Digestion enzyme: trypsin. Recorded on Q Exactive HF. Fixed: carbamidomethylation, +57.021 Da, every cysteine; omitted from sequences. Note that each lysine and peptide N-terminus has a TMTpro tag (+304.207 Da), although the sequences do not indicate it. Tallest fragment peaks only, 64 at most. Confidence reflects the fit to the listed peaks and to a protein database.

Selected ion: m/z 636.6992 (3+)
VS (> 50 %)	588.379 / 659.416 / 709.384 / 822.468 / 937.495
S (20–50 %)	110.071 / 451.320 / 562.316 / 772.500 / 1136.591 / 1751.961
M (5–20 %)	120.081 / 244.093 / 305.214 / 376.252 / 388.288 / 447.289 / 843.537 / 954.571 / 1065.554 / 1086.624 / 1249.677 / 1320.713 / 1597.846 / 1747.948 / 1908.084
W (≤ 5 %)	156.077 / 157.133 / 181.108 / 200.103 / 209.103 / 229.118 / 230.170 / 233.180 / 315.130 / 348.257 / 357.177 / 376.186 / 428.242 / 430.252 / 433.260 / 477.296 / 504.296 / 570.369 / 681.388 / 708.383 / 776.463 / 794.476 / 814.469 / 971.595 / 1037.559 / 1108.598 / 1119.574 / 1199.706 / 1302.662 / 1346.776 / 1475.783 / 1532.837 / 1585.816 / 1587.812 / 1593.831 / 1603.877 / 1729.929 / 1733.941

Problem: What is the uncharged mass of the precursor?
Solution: It comes to 1907.076 Da, via (m/z − 1.00728) × 3.

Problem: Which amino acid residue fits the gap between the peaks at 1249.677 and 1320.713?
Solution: That is a gap of 71.036, so it matches alanine (A) (residue mass 71.037).

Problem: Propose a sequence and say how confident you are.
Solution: AADFIDQALAHK
Match probability: 0.99

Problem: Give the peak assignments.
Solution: 451.320 is y1 +K; 588.379 is y2 +H; 659.416 is y3 +A; 772.500 is y4 +L; 843.537 is y5 +A; 971.595 is y6 +Q; 1086.624 is y7 +D; 1199.706 is y8 +I; 1346.776 is y9 +F; 1532.837 is y11 +AD; 376.252 is b1 +A; 447.289 is b2 +A; 562.316 is b3 +D; 709.384 is b4 +F; 822.468 is b5 +I; 937.495 is b6 +D; 1065.554 is b7 +Q; 1136.591 is b8 +A; 1249.677 is b9 +L; 1320.713 is b10 +A; 570.369 is y2-H2O; 954.571 is y6-NH3; 1119.574 is b8-NH3; 348.257 is a1; 681.388 is a4; 794.476 is a5; 1037.559 is a7; 1108.598 is a8; 1908.084 is p; 181.108 is int(AH-CO); 200.103 is int(QA); 209.103 is int(AH); 229.118 is int(ID); 244.093 is int(DQ); 315.130 is int(DQA); 357.177 is int(IDQ); 376.186 is int(DFI); 110.071 is imm. H; 120.081 is imm. F; 305.214 is intact tag